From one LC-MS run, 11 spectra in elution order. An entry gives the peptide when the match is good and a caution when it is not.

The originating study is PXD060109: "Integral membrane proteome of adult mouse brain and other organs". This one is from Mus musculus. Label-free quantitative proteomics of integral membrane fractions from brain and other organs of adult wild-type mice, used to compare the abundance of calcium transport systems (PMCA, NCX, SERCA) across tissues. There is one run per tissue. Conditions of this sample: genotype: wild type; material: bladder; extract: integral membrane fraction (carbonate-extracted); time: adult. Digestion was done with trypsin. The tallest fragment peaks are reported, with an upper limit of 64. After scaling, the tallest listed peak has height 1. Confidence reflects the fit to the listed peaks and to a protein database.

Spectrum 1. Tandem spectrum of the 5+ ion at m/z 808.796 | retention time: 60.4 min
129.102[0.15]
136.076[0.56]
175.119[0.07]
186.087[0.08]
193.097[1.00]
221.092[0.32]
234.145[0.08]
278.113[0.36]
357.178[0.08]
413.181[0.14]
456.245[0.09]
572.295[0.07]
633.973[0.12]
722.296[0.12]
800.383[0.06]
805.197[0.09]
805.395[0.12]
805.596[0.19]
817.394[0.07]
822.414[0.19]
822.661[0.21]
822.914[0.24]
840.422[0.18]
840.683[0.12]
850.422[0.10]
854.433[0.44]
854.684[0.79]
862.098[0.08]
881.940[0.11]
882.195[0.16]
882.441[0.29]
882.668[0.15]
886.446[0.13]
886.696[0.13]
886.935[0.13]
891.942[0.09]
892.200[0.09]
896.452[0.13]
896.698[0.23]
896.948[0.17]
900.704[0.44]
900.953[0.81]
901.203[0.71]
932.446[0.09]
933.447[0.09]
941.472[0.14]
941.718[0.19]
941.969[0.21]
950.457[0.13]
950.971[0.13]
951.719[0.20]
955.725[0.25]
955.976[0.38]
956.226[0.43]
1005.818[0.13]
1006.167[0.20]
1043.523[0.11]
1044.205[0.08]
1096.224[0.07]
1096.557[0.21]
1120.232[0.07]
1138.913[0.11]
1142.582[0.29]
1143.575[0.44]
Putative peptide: GYGYGQGAGTLSTDKGESLGIKHEEAPGH[Carbamidomethyl]RPTTNPNASK
Assignment confidence: doubtful, 15%
Other candidates: GYGYGQGAGTLSTDKGESLGIKH[Carbamidomethyl]EEAPGHRPTTNPNASK, doubtful, 5%; GYGYGQGAGTLSTDKGESLGIKHEE[Carbamidomethyl]APGHRPTTNPNASK, doubtful, 5%
Identified fragments, assuming the first:
* 193.097 = a2
* 136.076 = immonium Y
* 278.113 = b3
* 221.092 = b2
* 1096.557 = y31+++ M+1
* 805.596 = precursor-NH3^5 M+1
* 129.102 = y1-H2O
* 1005.818 = y28+++
* 950.457 = b20++
* 805.395 = precursor-NH3^5
* 633.973 = y17+++
* 881.940 = y16++
* 1043.523 = y29+++
* 1138.913 = y33+++
* 805.197 = precursor-H2O^5
* 357.178 = y7-H2O++
* 862.098 = y24+++
* 234.145 = y2
* 186.087 = internal GAG
* 1096.224 = y31+++
* 817.394 = y15++

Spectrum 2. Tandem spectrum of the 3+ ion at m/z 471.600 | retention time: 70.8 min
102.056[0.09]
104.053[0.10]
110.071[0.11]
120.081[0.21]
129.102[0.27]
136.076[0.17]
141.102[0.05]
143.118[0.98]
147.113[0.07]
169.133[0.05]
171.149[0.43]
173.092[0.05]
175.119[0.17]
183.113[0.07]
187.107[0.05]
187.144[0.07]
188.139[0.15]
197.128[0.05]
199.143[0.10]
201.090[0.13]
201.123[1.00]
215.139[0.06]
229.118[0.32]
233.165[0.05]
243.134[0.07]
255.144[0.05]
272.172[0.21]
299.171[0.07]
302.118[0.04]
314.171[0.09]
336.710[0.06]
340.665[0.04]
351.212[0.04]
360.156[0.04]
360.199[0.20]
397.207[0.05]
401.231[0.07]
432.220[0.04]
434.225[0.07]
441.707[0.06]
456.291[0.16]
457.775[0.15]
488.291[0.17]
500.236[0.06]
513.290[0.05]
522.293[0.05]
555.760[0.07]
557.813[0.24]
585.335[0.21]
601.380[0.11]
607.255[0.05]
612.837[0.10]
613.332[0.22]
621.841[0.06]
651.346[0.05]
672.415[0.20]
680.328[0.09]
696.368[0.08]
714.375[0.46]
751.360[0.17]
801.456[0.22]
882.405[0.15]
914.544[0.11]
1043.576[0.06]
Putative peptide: [Carbamidomethyl]-LQAEIEALKGQR
Assignment confidence: fairly confident, 85%
Other candidates: none
Explained intensity: 37%
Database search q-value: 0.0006
Identified fragments:
* 143.118 = a1
* 557.813 = y10++
* 613.332 = y11-NH3++
* 801.456 = y7
* 360.199 = y3
* 672.415 = y6
* 488.291 = y4
* 175.119 = y1
* 457.775 = y8++
* 601.380 = y5
* 914.544 = y8
* 612.837 = y11-H2O++
* 102.056 = immonium E
* 314.171 = internal AEI
* 401.231 = y7++
* 299.171 = b2
* 336.710 = y6++
* 621.841 = y11++
* 1043.576 = y9
* 522.293 = y9++
* 513.290 = y9-H2O++

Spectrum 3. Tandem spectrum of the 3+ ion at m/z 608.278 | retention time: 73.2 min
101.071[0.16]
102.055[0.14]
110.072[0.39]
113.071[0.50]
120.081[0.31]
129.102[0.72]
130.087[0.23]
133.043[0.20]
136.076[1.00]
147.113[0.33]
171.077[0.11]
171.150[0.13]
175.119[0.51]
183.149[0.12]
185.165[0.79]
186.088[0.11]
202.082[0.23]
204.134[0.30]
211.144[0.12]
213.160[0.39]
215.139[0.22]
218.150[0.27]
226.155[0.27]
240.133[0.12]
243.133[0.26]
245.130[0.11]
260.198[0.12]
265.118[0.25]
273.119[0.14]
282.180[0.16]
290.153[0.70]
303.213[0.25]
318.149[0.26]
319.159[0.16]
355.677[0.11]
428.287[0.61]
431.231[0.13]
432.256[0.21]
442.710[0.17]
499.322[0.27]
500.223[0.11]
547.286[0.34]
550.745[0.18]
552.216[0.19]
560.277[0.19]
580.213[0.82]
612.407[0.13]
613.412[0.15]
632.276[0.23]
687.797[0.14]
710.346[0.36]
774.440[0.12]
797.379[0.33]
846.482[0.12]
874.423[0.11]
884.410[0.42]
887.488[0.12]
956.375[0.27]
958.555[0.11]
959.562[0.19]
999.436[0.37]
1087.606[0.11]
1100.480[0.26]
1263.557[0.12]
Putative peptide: [Carbamidomethyl]-M[Oxidation]LLEYTDSSYDEKR
Assignment confidence: leaning, 70%
Other candidates: none
Identified fragments:
* 136.076 = immonium Y
* 290.153 = a2
* 175.119 = y1
* 884.410 = y7
* 999.436 = y8
* 710.346 = y5
* 547.286 = y4
* 797.379 = y6
* 1100.480 = y9
* 318.149 = b2
* 303.213 = y2
* 632.276 = y10++
* 432.256 = y3
* 560.277 = b4
* 550.745 = y9++
* 442.710 = y7++
* 102.055 = immonium E
* 687.797 = y11-H2O++
* 431.231 = b3
* 1263.557 = y10
* 355.677 = y5++
* 500.223 = y8++

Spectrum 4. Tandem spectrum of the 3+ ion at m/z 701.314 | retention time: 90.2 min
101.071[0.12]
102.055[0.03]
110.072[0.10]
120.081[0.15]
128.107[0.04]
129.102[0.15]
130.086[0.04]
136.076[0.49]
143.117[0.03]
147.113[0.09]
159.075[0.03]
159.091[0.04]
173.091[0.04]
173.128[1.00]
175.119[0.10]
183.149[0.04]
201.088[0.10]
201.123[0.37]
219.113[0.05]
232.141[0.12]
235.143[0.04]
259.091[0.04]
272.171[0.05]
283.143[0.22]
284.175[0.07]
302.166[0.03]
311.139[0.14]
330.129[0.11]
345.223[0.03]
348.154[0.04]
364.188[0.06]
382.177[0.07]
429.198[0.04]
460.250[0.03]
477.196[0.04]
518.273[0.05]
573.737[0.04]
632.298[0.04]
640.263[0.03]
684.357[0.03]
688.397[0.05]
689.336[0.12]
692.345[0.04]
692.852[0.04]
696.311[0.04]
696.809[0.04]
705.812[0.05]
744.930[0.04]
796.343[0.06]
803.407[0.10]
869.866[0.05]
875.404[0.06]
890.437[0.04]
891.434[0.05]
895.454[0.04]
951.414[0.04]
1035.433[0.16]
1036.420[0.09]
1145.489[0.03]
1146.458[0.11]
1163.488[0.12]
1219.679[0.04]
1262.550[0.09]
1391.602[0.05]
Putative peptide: TVYFAEEVQC[Carbamidomethyl]E[Carbamidomethyl]GNSFHK
Assignment confidence: leaning, 75%
Other candidates: none
Identified fragments:
* 173.128 = a2
* 136.076 = immonium Y
* 201.123 = b2
* 283.143 = internal YF-CO
* 1035.433 = y8
* 129.102 = y1-H2O
* 120.081 = immonium F
* 311.139 = internal YF
* 1163.488 = y9
* 689.336 = y6
* 101.071 = immonium Q
* 330.129 = internal AEE
* 1146.458 = y9-NH3
* 110.072 = immonium H
* 201.088 = internal AE
* 147.113 = y1
* 1262.550 = y10
* 382.177 = internal YFA
* 284.175 = y2
* 364.188 = b3
* 796.343 = y13++
* 875.404 = y7
* 518.273 = y4
* 219.113 = internal FA
* 1391.602 = y11
* 130.086 = y1-NH3
* 429.198 = y7-H2O++
* 259.091 = internal EE
* 477.196 = internal FAEE
* 573.737 = y9-NH3++
* 951.414 = y15++
* 696.809 = y11++ M+1
* 348.154 = internal FAE
* 696.311 = y11++
* 173.091 = internal AE-CO
* 102.055 = immonium E
* 1145.489 = y9-H2O

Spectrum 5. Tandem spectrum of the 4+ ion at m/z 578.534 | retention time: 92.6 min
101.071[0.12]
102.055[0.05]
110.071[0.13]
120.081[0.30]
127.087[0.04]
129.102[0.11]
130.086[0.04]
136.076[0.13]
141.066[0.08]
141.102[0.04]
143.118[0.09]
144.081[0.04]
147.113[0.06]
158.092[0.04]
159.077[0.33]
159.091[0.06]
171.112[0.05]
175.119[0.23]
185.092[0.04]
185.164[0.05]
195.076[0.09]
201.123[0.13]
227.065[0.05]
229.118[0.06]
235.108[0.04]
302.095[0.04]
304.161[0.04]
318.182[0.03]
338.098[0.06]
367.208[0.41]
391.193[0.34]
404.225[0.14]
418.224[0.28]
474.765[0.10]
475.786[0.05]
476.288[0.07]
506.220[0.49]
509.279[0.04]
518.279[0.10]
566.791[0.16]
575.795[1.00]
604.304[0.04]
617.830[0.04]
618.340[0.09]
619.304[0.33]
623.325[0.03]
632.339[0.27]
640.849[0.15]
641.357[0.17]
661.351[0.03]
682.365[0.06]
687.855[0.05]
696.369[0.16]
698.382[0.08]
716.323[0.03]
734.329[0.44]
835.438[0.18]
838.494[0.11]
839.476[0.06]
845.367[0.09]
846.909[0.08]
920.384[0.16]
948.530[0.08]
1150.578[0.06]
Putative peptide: unassigned

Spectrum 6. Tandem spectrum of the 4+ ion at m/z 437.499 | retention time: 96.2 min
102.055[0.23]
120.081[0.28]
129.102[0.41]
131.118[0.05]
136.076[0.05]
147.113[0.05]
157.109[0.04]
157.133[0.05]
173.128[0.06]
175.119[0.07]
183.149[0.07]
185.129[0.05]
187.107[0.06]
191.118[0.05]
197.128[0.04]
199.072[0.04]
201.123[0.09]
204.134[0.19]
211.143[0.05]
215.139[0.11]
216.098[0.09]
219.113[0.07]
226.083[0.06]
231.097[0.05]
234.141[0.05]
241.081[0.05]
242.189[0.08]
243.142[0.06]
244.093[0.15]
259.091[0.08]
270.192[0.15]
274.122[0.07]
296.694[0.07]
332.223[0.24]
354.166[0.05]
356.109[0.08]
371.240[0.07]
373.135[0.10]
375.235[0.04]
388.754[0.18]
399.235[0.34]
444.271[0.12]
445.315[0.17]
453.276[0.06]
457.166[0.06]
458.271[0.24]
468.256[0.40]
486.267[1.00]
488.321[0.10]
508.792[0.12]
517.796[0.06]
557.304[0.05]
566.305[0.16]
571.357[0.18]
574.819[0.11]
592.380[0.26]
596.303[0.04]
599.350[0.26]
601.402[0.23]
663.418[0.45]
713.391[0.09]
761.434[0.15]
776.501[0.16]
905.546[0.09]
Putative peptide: RIESLNEEIAFLK[Carbamidomethyl]K
Assignment confidence: tentative, 50%
Other candidates: RIESLNEEIAFLKK[Carbamidomethyl], doubtful, 25%
Identified fragments, assuming the first:
* 486.267 = b4
* 663.418 = y5
* 129.102 = y1-H2O
* 468.256 = b4-H2O
* 399.235 = b3
* 120.081 = immonium F
* 592.380 = y4
* 599.350 = b5
* 458.271 = a4
* 102.055 = immonium E
* 571.357 = a5
* 388.754 = y6++
* 445.315 = y3
* 776.501 = y6
* 566.305 = y9-NH3++
* 270.192 = b2
* 244.093 = internal NE
* 508.792 = y8-H2O++
* 444.271 = y7-H2O++
* 574.819 = y9++
* 373.135 = internal NEE
* 905.546 = y7
* 216.098 = internal NE-CO
* 713.391 = b6
* 201.123 = internal SL
* 259.091 = internal EE
* 296.694 = y4++
* 219.113 = internal AF
* 371.240 = a3
* 453.276 = y7++
* 173.128 = internal SL-CO
* 226.083 = internal NE-H2O
* 517.796 = y8++
* 185.129 = internal IA
* 147.113 = y1
* 157.133 = internal IA-CO
* 191.118 = b3-H2O++
* 231.097 = internal EE-CO
* 241.081 = internal EE-H2O

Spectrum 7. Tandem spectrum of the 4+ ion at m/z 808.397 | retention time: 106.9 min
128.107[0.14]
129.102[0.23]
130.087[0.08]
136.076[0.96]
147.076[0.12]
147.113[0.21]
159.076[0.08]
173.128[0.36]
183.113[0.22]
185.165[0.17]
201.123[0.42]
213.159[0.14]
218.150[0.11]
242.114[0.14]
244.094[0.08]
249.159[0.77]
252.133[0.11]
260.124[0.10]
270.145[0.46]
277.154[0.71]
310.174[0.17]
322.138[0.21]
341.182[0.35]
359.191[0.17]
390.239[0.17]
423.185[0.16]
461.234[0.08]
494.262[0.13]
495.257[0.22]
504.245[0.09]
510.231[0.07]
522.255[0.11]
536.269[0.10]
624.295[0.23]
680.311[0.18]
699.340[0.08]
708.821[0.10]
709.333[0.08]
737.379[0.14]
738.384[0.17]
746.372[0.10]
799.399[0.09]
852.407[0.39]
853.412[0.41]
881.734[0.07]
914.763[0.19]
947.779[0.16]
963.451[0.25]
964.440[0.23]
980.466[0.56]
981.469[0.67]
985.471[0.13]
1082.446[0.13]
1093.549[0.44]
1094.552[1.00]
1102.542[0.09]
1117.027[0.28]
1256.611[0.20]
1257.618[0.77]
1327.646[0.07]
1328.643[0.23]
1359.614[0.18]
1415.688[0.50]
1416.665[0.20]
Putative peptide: YLIVVTDGHPLEGYK[Carbamidomethyl]EPC[Carbamidomethyl]GGLEDAVNEAK
Assignment confidence: doubtful, 10%
Other candidates: YLIVVTDGHPLE[Carbamidomethyl]GYKEPC[Carbamidomethyl]GGLEDAVNEAK, doubtful, 10%; YLIVVTDGHPLEGYKE[Carbamidomethyl]PC[Carbamidomethyl]GGLEDAVNEAK, doubtful, 10%
Identified fragments, assuming the first:
* 136.076 = immonium Y
* 249.159 = a2
* 277.154 = b2
* 1093.549 = b19++
* 201.123 = y2-NH3
* 1117.027 = y20++
* 129.102 = y1-H2O
* 147.113 = y1
* 914.763 = y25+++
* 1359.614 = y13
* 680.311 = y13++
* 390.239 = b3
* 947.779 = y26+++
* 985.471 = y27+++
* 218.150 = y2
* 746.372 = y7
* 1102.542 = y11
* 461.234 = y4
* 130.087 = y1-NH3
* 1327.646 = b24-NH3++
* 881.734 = y24+++

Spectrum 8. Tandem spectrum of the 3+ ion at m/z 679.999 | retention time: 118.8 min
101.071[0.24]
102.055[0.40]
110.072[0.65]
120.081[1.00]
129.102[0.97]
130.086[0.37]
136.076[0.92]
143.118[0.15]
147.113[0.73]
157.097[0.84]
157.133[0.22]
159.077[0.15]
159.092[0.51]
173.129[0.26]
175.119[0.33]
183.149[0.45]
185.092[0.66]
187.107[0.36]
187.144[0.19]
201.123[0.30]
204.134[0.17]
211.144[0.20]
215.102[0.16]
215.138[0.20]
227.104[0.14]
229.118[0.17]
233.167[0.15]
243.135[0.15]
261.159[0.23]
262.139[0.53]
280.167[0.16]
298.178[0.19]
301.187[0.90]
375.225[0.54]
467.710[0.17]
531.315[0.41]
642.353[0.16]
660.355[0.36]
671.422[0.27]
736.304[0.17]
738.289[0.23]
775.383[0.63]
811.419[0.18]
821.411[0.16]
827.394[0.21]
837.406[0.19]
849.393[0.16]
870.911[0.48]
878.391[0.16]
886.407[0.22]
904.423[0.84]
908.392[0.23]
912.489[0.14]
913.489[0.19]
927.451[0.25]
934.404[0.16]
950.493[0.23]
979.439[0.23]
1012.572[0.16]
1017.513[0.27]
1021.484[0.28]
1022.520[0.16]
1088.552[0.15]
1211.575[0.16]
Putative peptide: SPLSAEELTAIEDEGVLDK + a sodium ion in place of a proton (+21.982 Da) (site open)
Assignment confidence: fairly confident, 90%
Other candidates: none
Identified fragments:
* 129.102 = y1-H2O
* 904.423 = y8
* 157.097 = a2
* 147.113 = y1
* 185.092 = b2
* 775.383 = y7
* 375.225 = y3
* 262.139 = y2
* 870.911 = y16++
* 183.149 = internal PL-CO
* 531.315 = y5
* 102.055 = immonium E
* 130.086 = y1-NH3
* 660.355 = y6
* 201.123 = internal LS
* 1021.484 = b10
* 1017.513 = y9
* 173.129 = internal LS-CO
* 927.451 = y17++
* 886.407 = y8-H2O
* 827.394 = y15++
* 211.144 = internal PL
* 215.138 = internal LT
* 298.178 = b3
* 187.144 = internal LT-CO
* 736.304 = b7
* 229.118 = internal LD
* 849.393 = b8
* 280.167 = b3-H2O
* 642.353 = y6-H2O
* 243.135 = internal IE
* 159.077 = internal SA
* 1088.552 = y10

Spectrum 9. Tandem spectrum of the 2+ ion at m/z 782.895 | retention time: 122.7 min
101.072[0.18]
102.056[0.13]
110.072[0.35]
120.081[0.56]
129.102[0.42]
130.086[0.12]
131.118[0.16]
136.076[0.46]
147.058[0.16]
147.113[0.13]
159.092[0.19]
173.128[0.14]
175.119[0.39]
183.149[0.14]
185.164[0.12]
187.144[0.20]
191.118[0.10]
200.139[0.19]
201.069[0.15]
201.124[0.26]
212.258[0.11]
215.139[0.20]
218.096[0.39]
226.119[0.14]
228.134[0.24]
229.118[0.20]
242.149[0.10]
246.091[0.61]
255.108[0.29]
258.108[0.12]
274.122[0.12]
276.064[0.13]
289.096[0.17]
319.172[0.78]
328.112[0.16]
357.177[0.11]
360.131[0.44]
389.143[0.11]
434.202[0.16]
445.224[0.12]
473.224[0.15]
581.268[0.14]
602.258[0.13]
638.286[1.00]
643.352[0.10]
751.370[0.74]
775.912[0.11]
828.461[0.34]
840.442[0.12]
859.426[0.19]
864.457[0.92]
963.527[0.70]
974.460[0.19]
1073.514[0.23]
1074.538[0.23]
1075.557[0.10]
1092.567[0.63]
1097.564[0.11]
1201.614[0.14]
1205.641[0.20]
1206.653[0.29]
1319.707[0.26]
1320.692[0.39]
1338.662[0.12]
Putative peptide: AC[Propionamide]NLEVILGFDGSR
Assignment confidence: leaning, 75%
Other candidates: none
Identified fragments:
* 638.286 = y6
* 864.457 = y8
* 319.172 = y3
* 751.370 = y7
* 963.527 = y9
* 1092.567 = y10
* 246.091 = b2
* 120.081 = immonium F
* 360.131 = b3
* 218.096 = a2
* 175.119 = y1
* 1206.653 = y11 M+1
* 201.124 = internal EV-CO
* 1319.707 = y12
* 228.134 = internal NL
* 229.118 = internal EV
* 1205.641 = y11
* 200.139 = internal NL-CO
* 289.096 = internal C[Propionamide]N
* 434.202 = y4
* 473.224 = b4
* 581.268 = y5
* 102.056 = immonium E
* 602.258 = b5
* 445.224 = a4
* 357.177 = internal NLE
* 1075.557 = y10-NH3

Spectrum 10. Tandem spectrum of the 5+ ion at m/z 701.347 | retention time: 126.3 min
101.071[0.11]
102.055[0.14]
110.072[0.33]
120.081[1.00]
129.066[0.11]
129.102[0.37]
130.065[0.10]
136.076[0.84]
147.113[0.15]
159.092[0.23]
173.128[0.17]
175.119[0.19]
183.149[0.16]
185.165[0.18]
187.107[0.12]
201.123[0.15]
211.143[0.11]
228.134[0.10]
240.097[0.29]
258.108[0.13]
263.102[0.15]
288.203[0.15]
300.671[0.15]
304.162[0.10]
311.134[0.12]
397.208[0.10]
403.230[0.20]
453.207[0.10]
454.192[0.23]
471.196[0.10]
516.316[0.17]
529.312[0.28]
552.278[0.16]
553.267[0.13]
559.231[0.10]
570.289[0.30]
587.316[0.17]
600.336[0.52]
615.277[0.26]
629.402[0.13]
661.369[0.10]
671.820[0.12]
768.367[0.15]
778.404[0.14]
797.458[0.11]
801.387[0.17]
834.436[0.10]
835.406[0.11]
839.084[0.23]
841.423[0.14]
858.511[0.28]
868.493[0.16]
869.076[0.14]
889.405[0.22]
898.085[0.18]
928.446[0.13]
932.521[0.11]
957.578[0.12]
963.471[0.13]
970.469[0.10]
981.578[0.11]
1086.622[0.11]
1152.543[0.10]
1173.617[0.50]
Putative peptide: QQVDVFDGVLVC[Carbamidomethyl]TGHHTDAHLPLESFPGIE[Carbamidomethyl]K
Assignment confidence: doubtful, 35%
Other candidates: none
Identified fragments:
* 120.081 = immonium F
* 600.336 = y5
* 1173.617 = y10
* 129.102 = y1-H2O
* 110.072 = immonium H
* 570.289 = b5
* 240.097 = b2-NH3
* 454.192 = b4-NH3
* 839.084 = y22+++
* 889.405 = b8
* 801.387 = y21+++
* 587.316 = y10++
* 183.149 = internal LP-CO
* 552.278 = b5-H2O
* 300.671 = y5++
* 263.102 = internal FD
* 768.367 = y20+++
* 147.113 = y1
* 102.055 = immonium E
* 553.267 = b5-NH3
* 963.471 = y8
* 101.071 = a1
* 211.143 = internal LP
* 970.469 = b9-H2O
* 834.436 = y7
* 453.207 = b4-H2O
* 228.134 = internal QV

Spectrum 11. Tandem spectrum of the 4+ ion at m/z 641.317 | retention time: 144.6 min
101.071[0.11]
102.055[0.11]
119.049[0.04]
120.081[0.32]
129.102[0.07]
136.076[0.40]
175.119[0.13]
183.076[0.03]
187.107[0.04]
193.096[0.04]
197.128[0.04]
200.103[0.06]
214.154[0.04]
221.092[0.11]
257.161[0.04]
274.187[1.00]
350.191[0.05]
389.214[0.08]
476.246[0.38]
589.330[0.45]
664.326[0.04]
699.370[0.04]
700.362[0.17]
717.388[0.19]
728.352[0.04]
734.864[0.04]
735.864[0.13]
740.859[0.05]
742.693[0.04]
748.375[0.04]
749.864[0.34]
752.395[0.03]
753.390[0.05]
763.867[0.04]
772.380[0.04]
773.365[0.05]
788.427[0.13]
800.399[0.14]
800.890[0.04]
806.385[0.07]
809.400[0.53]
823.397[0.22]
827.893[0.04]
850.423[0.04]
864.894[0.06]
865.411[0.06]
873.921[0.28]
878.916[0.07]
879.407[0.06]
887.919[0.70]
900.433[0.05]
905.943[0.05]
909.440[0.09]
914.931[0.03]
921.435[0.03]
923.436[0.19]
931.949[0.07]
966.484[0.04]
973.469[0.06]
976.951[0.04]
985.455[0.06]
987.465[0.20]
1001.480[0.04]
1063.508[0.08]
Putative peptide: YGVQLSQIQSVISGFEAQLSDVR + a calcium ion in place of two protons (+37.947 Da) (site open)
Assignment confidence: tentative, 40%
Other candidates: none
Identified fragments:
* 274.187 = y2
* 589.330 = y5
* 136.076 = immonium Y
* 476.246 = y4
* 120.081 = immonium F
* 717.388 = y6
* 700.362 = y6-NH3
* 788.427 = y7
* 175.119 = y1
* 101.071 = immonium Q
* 221.092 = b2
* 389.214 = y3
* 200.103 = internal AQ
* 350.191 = y6-H2O++
* 773.365 = y14++
* 187.107 = internal SV
* 1001.480 = y18++
* 257.161 = y2-NH3
* 193.096 = a2